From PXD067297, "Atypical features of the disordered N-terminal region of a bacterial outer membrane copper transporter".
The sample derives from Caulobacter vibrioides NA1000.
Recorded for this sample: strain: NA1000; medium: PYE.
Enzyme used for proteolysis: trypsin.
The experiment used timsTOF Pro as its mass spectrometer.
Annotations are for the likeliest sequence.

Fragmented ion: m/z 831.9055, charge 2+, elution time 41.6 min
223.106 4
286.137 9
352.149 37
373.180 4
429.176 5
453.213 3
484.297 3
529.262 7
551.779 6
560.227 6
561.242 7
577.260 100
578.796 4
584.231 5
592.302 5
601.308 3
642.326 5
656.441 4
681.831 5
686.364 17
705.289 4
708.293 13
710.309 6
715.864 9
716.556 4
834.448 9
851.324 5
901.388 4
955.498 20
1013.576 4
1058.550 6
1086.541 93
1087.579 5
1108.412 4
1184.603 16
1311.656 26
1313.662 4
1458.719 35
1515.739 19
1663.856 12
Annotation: 352.149 y3 +FGE; 577.260 y5 +PQ; 708.293 y6 +M; 286.137 b3 +VAD; 686.364 b6 +LMR; 955.498 b9 +PTA; 1086.541 b10 +M; 592.302 b11^2 +P; 1311.656 b12 +Q; 1458.719 b13 +F; 1515.739 b14 +G; 1058.550 a10
Rank 1: VADLMRPTAMPQFGE, probability 99%
Mods: none | Theoretical neutral mass: 1661.7905 Da | Error: +3.5 ppm | Matched intensity: 71% | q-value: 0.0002 | Protein match: Beta-lactamase class C family protein (CCNA_00255, A0A0H3C4U3) | Protein's organism: Caulobacter vibrioides | Measured neutral mass: 1661.796 Da | Peptide ends: one end was not made by the enzyme | Order not shown by the fragments: V1-D3, L4-R6, P7-A9